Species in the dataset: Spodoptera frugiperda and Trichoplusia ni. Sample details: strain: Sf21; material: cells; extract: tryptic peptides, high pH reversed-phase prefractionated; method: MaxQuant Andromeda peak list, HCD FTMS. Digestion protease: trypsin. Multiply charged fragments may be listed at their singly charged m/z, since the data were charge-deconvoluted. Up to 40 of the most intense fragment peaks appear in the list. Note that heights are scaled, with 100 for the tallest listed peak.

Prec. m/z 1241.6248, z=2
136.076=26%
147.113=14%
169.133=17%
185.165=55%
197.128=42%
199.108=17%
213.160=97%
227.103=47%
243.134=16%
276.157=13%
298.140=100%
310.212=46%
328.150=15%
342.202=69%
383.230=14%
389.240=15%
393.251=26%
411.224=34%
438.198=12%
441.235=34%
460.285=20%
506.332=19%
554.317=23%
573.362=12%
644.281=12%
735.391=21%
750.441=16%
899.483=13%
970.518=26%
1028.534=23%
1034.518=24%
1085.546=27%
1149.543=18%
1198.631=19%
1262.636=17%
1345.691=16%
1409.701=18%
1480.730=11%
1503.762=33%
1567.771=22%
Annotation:
147.113  y1
276.157  y2
389.240  y3
460.285  y4
573.362  y5
1034.518  y10
1149.543  y11
1262.636  y12
1409.701  y13
1480.730  y14
1567.771  y15
213.160  b2
342.202  b3
899.483  y9-CH4SO
970.518  y10-CH4SO
1085.546  y11-CH4SO
1198.631  y12-CH4SO
1503.762  y15-CH4SO
185.165  a2
298.140  internal PEA
411.224  internal PEAL
136.076  Imm-Y
Top candidate: VLEYPEALSAFIDAGGM[+15.9949]ELALEK (confidence 99%)
Molecular formula: C112H176N24O37S
Share of listed intensity explained: 62%
Backbone bonds with an ion: 13 of 22
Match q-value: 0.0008
Measured neutral mass: 2481.235 Da